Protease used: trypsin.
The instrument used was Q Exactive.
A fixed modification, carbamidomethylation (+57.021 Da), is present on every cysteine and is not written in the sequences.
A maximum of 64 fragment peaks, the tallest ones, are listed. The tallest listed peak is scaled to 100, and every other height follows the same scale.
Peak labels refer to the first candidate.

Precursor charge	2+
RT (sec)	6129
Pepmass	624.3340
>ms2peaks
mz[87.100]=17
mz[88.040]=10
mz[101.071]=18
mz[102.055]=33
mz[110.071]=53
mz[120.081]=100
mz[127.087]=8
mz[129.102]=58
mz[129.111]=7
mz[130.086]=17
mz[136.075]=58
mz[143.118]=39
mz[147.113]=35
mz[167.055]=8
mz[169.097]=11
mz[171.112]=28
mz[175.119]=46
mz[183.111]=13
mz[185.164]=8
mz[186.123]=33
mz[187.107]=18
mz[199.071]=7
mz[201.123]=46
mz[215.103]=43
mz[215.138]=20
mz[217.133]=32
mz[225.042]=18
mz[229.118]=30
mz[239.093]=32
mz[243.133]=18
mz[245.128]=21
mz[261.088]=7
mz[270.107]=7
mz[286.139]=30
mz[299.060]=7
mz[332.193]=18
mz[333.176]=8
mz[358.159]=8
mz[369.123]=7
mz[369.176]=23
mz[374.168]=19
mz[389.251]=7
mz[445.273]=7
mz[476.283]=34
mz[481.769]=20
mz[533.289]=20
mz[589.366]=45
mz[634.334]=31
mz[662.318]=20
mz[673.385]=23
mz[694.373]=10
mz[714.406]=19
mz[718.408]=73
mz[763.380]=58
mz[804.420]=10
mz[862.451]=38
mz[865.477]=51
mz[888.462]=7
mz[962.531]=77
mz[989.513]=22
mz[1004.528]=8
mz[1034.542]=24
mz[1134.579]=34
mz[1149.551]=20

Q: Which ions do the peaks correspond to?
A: imm. F = 120.08, y8 = 962.53, y6 = 718.41, y7 = 865.48, y1 = 175.12, y5 = 589.37, a2 = 143.12, y4 = 476.28, y10 = 1134.58, imm. E = 102.06, b3 = 286.14, b2 = 171.11, y8^2 = 481.77, int. PFE = 374.17, imm. D = 88.04, int. GDP = 270.11, y3 = 389.25

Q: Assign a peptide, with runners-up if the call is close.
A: IGDPFEISTLR (prob. 0.99)
Likely co-fragmented peptide: VDATVETSLGEK (2+, m/z 624.82): y1 = 147.11, b2 = 215.10, y3 = 333.18, y5 = 533.29, y7 = 763.38, y8 = 862.45, y10 = 1034.54